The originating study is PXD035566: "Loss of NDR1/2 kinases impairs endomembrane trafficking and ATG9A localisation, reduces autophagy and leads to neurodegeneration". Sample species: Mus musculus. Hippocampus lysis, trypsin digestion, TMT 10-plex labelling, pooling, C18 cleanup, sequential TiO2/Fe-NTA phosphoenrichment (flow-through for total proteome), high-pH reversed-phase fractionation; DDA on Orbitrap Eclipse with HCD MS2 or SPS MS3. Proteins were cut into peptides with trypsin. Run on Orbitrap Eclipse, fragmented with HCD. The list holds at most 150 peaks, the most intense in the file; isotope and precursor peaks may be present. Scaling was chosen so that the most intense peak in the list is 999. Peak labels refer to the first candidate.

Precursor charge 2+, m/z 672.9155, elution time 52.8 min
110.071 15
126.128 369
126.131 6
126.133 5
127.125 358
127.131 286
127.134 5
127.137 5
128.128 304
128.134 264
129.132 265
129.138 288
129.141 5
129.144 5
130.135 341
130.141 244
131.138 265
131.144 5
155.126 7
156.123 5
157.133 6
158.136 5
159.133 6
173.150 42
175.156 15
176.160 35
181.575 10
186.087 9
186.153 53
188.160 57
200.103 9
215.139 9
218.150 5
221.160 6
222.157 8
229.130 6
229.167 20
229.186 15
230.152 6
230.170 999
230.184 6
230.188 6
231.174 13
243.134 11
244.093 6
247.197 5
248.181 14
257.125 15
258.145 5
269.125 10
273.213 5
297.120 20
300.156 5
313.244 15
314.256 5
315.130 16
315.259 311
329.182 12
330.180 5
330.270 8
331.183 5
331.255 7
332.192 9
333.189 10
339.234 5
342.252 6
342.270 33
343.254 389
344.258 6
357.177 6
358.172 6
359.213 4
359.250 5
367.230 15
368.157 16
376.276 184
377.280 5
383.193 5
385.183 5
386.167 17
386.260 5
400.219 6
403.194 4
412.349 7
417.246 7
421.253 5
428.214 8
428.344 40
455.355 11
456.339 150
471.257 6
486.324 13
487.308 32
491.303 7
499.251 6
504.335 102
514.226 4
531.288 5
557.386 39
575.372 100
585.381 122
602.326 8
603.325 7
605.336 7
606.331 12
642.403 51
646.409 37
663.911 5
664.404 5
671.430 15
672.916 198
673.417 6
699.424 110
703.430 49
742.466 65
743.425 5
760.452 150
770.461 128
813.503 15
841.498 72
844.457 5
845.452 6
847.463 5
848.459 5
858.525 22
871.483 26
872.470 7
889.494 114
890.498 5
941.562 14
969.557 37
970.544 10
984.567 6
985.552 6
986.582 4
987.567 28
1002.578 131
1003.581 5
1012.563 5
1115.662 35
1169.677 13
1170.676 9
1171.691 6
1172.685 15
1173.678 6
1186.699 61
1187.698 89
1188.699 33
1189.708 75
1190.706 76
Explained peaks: reporter ion = 126.128; reporter ion = 126.131; reporter ion = 126.133; reporter ion = 127.125; reporter ion = 127.131; reporter ion = 127.134; reporter ion = 127.137; reporter ion = 128.128; reporter ion = 128.134; reporter ion = 129.132; reporter ion = 129.138; reporter ion = 129.141; reporter ion = 129.144; reporter ion = 130.135; reporter ion = 130.141; reporter ion = 131.138; reporter ion = 131.144; internal-GGA = 186.087; internal-AQ = 200.103; internal-IE-CO = 215.139; tag ion = 230.170; tag ion M+1 = 231.174; internal-IE = 243.134; internal-EGG = 244.093; internal-GGAA = 257.125; internal-IEG = 300.156; internal-EGGA = 315.130; a1 = 315.259; b1 = 343.254; b1 M+1 = 344.258; internal-IEGG = 357.177; y1-NH3 = 359.250; y1 = 376.276; y1 M+1 = 377.280; a2 = 428.344; b2 = 456.339; y2-H2O = 486.324; y2-NH3 = 487.308; y2 = 504.335; a3 = 557.386; y3 = 575.372; b3 = 585.381; b4 = 642.403; y4 = 646.409; prec-H2O^2+ = 663.911; prec-NH3^2+ = 664.404; a5 = 671.430; prec^2+ = 672.916; prec^2+ M+1 = 673.417; b5 = 699.424; y5 = 703.430; a6 = 742.466; y6-NH3 = 743.425; y6 = 760.452; b6 = 770.461; a7 = 813.503; b7 = 841.498; y7-H2O = 871.483; y7-NH3 = 872.470; y7 = 889.494; y7 M+1 = 890.498; a8 = 941.562; b8 = 969.557; y8-H2O = 984.567; y8-NH3 = 985.552; y8 = 1002.578; y8 M+1 = 1003.581
Candidate peptides: {"[TMT6plex]-IIEGGAAQK[TMT6plex]": "99%"}
Mods: a TMT 6/10/11-plex tag on the N-terminus and a TMT 6/10/11-plex tag on K9; Precursor error: -1.0 ppm; Share of listed intensity explained: 85%; Bond coverage: 8 of 8; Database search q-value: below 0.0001; From protein: Disks large homolog 3 (Dlg3, P70175); Neutral mass: 1343.816 Da; Residues the ladder does not order: none